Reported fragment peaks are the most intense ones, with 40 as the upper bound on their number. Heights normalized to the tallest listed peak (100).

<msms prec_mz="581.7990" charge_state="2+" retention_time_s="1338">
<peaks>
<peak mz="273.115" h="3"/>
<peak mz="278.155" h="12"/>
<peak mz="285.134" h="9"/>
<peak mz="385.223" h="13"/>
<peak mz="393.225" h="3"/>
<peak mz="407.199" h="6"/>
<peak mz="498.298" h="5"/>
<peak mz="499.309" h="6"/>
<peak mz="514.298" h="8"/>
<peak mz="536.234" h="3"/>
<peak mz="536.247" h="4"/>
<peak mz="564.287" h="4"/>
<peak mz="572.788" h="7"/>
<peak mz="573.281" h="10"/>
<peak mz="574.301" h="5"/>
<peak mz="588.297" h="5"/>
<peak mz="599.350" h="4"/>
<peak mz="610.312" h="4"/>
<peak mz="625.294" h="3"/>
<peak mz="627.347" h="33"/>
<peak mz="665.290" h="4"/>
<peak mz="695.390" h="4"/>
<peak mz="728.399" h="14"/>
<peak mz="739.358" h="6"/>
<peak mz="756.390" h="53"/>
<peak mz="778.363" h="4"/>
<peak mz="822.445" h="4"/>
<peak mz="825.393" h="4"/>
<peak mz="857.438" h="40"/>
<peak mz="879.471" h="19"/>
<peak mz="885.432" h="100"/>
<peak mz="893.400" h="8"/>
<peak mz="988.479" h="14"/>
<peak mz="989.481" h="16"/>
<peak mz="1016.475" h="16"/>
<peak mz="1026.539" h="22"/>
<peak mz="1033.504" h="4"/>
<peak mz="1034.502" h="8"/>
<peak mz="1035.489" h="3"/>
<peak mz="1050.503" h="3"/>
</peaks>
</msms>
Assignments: y2 +MK at 278.16, y3 +E at 407.20, y4 +E at 536.23, y5 +E at 665.29, y6 +I at 778.36, y7 +D at 893.40, b3 +LRD at 385.22, b4 +I at 498.30, b5 +E at 627.35, b6 +E at 756.39, b7 +E at 885.43, b8 +M at 1016.48, b5-NH3 at 610.31, b6-NH3 at 739.36, a5 at 599.35, a6 at 728.40, a7 at 857.44, a8 at 988.48, prec-H2O^2+ at 572.79, prec-NH3^2+ at 573.28
Ranking:
1) LRDIEEEMK - 0.90
Calculated monoisotopic mass: 1161.5700 Da
Precursor error: +11.6 ppm
Matched intensity: 72%
Source protein: Paramyosin (XAT740_LOCUS16153, A0A814L4G3)
Location: 10-18
Neutral mass: 1161.583 Da
Residues the ladder does not order: L1-R2
Likely co-fragmented peptide: HFGQSVYAVR, 2+, precursor 582.30. Ions: b2 at 285.13, y7 at 822.45, y8 at 879.47, b9 at 989.48, y9 at 1026.54

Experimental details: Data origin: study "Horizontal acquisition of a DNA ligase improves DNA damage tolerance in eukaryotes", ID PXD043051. Species of origin: Adineta vaga. Sample conditions: material: whole animal soluble protein extract. Protease: trypsin. Instrument of acquisition: timsTOF Pro.